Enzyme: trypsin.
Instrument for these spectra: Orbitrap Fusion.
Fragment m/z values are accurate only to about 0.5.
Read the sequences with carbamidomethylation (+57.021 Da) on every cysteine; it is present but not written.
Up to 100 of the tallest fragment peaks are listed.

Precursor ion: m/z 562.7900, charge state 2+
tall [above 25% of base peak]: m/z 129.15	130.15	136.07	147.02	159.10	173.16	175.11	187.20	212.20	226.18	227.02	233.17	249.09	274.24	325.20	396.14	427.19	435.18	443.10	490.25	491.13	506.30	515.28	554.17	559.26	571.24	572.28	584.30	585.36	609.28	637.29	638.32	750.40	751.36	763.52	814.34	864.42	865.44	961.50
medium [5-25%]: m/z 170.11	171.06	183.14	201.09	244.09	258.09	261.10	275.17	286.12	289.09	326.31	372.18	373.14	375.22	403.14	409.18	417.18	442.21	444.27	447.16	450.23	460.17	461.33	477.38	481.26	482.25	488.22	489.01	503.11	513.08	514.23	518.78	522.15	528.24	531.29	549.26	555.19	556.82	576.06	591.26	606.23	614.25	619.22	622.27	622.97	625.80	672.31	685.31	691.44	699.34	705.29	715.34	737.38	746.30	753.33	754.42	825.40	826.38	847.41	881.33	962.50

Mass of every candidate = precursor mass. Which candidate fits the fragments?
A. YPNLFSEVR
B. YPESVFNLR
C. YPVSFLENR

A.

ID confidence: 0.99
Labelled peaks: y1 = 175.11 | y2 = 274.24 | y3 = 403.14 | y4 = 490.25 | y5 = 637.29 | y6 = 750.40 | y7 = 864.42 | y8 = 961.50 | b2 = 261.10 | b3 = 375.22 | b4 = 488.22 | y7-NH3 = 847.41 | b6-NH3 = 705.29 | a2 = 233.17 | y5 isotope = 638.32 | y6 isotope = 751.36 | y7 isotope = 865.44 | y8 isotope = 962.50